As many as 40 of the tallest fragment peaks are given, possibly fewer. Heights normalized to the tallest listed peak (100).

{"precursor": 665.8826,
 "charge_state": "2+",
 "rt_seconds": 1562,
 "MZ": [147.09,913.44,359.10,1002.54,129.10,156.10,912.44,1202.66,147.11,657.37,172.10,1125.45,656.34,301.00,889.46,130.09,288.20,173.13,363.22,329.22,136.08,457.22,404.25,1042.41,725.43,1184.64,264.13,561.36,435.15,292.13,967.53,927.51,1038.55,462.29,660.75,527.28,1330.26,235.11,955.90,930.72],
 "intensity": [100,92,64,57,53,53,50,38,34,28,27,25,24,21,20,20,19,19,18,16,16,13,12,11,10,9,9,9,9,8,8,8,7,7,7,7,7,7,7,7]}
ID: KK[+72.0211]LEQEVSGLK (confidence 70%); K[+72.0211]KLEQEVSGLK (confidence 20%)
Localization is not certain.
Neutral mass: 1329.751 Da
Interpreted peaks under the best match: 147.11 (y1), 404.25 (y4), 889.46 (y8), 1002.54 (y9), 1202.66 (y10), 329.22 (b2), 927.51 (b7), 1184.64 (b10), 129.10 (y1-H2O), 130.09 (y1-NH3), 527.28 (b9-H2O++), 657.37 (prec-NH3++)

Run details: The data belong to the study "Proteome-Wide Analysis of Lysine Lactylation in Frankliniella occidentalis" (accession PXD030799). Species sampled: Frankliniella sp. BIOUG14947-G11. Sample conditions: material: whole insect; extract: anti-lactyllysine immunoaffinity enrichment. The peptides result from digestion with trypsin. The mass spectrometer used was Q Exactive HF, with HCD as the fragmentation method.